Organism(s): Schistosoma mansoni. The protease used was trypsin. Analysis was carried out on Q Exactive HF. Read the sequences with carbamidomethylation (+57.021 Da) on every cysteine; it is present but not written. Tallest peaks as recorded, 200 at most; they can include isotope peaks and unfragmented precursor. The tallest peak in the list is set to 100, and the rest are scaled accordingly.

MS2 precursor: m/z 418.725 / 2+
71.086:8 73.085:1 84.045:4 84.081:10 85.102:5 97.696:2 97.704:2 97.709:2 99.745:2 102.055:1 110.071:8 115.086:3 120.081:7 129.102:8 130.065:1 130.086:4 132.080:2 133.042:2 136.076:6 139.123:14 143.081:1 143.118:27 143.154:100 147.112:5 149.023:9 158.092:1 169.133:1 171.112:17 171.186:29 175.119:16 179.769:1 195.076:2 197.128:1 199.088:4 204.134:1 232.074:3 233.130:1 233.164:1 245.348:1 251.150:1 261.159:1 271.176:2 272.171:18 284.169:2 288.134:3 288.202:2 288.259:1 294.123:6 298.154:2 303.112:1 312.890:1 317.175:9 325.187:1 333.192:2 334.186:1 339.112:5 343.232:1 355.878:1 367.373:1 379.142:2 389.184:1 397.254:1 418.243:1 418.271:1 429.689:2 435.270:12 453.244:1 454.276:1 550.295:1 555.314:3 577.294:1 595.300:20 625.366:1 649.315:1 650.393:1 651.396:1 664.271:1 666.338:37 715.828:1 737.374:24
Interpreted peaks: 120.081 -> F immonium, 133.042 -> C(cam) immonium, 143.118 -> a2, 158.092 -> y1-NH3, 171.112 -> b2, 175.119 -> y1, 271.176 -> y2-NH3, 288.202 -> y2, 298.154 -> y4²⁺, 303.112 -> int. AAC, 379.142 -> int. ACF, 435.270 -> y3, 577.294 -> y4-H2O, 595.300 -> y4, 649.315 -> y5-NH3, 666.338 -> y5, 737.374 -> y6
Top hit: VAACFLR, probability 99%
PTMs: only the fixed ones; Cleavages seen: 6 of 6; Precursor neutral mass: 835.435 Da